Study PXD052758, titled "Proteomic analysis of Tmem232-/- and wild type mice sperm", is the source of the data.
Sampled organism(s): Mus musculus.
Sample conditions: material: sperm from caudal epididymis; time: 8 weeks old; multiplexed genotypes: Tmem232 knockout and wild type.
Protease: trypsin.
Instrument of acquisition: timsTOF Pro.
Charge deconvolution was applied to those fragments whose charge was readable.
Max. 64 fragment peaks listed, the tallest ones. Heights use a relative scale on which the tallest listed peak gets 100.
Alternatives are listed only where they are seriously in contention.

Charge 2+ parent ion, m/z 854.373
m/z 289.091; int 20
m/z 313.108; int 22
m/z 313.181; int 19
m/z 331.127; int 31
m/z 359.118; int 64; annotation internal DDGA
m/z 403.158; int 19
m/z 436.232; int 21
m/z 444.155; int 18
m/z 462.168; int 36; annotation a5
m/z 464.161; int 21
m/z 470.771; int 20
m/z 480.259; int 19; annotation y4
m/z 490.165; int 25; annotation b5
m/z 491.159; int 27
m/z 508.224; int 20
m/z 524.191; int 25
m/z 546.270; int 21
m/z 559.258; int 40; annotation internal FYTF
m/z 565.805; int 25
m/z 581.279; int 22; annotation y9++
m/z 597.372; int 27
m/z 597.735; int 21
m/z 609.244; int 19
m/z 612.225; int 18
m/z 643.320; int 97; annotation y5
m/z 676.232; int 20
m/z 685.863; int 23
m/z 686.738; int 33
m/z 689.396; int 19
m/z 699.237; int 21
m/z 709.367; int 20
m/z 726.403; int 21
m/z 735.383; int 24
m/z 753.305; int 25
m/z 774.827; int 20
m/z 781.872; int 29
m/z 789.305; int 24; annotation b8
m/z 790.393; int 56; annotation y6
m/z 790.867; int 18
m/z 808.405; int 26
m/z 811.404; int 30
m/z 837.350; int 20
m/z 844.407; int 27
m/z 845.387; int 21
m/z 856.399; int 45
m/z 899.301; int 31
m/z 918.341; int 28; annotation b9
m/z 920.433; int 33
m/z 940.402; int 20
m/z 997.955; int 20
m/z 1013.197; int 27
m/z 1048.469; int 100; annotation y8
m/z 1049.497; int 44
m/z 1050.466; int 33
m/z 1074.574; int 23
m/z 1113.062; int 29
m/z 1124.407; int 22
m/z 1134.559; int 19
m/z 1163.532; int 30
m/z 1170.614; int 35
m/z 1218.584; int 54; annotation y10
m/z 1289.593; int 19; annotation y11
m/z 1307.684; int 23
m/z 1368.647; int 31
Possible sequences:
- MDDGAGIEEFYTFGR, probability 0.99
Chemical formula: C75H106N18O26S; Calculated mass: 1706.7246 Da; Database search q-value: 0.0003; Source protein: Serine/threonine-protein kinase 33 (Stk33, Q924X7); Residues: 101-115; Organism: Mus musculus; Precursor neutral mass: 1706.731 Da; Stretches of unproven order: M1-G4, T12-R15